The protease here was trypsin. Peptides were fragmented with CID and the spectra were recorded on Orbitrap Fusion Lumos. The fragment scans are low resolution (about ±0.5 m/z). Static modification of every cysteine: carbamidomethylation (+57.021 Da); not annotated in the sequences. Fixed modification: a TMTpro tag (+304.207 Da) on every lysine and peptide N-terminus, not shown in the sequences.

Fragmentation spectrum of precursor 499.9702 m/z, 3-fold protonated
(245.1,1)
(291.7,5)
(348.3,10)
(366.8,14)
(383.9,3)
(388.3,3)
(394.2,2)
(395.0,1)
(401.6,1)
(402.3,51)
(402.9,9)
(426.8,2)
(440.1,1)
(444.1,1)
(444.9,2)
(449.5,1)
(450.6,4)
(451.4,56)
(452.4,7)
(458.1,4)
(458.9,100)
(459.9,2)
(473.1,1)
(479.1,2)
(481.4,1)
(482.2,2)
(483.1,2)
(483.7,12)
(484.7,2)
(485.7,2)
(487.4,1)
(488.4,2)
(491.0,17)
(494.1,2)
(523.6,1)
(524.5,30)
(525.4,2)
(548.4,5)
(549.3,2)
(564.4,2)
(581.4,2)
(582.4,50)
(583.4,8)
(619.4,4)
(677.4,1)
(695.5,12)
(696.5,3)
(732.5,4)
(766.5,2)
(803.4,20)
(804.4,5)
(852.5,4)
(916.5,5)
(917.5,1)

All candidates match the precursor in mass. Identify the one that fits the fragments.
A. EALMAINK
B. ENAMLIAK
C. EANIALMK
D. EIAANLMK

Answer: C

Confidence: high
What each peak is:
ion	m/z
b6++	458.9
y1+	451.4
b5++	402.3
y2+	582.4
b7++	524.5
b5+	803.4
b4++	366.8
y3+	695.5
y3++	348.3
y2+ M+1	583.4
y1+ M+1	452.4
b6+	916.5
b5+ M+1	804.4
y2++	291.7
b3+	619.4
b4+	732.5
y4++	383.9
y3+ M+1	696.5
b6+ M+1	917.5